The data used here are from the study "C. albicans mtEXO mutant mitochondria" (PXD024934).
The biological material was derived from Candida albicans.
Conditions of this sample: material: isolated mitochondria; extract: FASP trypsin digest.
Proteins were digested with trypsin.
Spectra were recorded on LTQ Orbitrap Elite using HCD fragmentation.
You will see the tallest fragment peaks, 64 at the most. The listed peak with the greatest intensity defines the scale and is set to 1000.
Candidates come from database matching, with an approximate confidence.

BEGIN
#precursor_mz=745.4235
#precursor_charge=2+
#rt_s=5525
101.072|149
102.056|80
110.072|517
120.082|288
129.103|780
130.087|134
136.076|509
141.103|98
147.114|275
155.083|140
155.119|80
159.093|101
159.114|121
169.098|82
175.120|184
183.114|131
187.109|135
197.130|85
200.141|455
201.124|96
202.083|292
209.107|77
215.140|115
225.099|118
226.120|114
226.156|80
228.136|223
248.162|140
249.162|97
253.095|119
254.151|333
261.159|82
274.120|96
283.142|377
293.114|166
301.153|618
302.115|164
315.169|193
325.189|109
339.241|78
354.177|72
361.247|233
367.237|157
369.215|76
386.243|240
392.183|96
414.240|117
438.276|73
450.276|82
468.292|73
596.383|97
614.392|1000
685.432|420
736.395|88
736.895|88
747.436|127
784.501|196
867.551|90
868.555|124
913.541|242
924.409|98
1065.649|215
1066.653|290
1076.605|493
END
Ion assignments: 102.056 is immonium E, 129.103 is y1-H2O, 130.087 is y1-NH3, 136.076 is immonium Y, 147.114 is y1, 155.083 is internal PG, 159.114 is a2, 169.098 is b2-H2O, 187.109 is b2, 197.130 is internal LT-H2O, 200.141 is internal NI-CO, 202.083 is internal SN, 215.140 is internal LT, 226.120 is internal APG, 228.136 is internal NI, 248.162 is y2, 254.151 is internal PGV, 283.142 is b3-H2O, 293.114 is internal YE, 301.153 is b3, 315.169 is internal SNI, 325.189 is internal VAPG, 361.247 is y3, 367.237 is internal PGVL, 386.243 is a4, 392.183 is internal YEV, 414.240 is b4, 596.383 is y6-H2O, 614.392 is y6, 685.432 is y7, 784.501 is y8, 913.541 is y9, 1076.605 is y10
Best candidate: VSNIYEVAPGVLTK
Confidence: 99%
Mass error: +9.2 ppm; Matched intensity: 68%; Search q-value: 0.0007; Neutral mass: 1488.832 Da